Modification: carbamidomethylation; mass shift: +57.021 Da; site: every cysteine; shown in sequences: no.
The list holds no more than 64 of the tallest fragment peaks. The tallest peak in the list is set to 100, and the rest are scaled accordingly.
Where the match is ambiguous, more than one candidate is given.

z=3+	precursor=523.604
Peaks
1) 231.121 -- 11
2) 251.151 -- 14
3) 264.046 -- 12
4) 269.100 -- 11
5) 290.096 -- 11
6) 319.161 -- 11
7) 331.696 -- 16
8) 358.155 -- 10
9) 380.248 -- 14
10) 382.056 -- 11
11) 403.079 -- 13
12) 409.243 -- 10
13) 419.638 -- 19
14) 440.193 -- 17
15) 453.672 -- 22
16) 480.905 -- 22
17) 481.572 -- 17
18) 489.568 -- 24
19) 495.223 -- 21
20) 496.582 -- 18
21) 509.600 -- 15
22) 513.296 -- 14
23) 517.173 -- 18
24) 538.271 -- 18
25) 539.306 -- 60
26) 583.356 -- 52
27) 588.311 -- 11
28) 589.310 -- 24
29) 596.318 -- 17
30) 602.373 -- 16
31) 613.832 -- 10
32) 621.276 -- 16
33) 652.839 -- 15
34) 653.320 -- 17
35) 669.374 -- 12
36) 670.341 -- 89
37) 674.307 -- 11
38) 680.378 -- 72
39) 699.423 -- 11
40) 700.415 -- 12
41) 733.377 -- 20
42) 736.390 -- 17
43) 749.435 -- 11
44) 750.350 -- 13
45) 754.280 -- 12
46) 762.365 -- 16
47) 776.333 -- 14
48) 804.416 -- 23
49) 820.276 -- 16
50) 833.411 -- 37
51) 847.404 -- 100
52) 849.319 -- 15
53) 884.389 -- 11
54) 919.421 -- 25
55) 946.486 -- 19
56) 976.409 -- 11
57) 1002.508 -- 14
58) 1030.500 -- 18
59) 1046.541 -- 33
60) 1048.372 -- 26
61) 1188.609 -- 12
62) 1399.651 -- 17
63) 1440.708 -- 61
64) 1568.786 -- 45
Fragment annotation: 539.306 y4, 670.341 y5, 833.411 y6, 946.486 y7, 538.271 y8 2+, 1188.609 y9, 1440.708 y11, 480.905 y11 3+, 736.390 b6, 1030.500 b8, 653.320 y5-NH3, 1002.508 a8, 1568.786 precursor
Best match: KHDIELYMHLNR (high, 99%)
Chemical formula: C69H109N21O19S
Monoisotopic mass: 1567.7929 Da
Explained intensity: 31%
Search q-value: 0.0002
Source protein: TBC1 domain family member 5 (TBC1D5, Q92609)
Position in protein: 311-322

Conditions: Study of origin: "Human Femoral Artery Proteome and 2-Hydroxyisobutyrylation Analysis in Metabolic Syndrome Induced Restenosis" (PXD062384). Taxon: Homo sapiens. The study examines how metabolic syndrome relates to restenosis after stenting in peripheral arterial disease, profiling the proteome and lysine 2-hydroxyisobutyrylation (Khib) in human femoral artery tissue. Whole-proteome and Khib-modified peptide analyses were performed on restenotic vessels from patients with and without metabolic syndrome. Enzymatic digestion was performed using trypsin. Measurements were performed with timsTOF Pro as the instrument. The peak lists were processed by MaxQuant, which moves fragments of known charge to their 1+ m/z.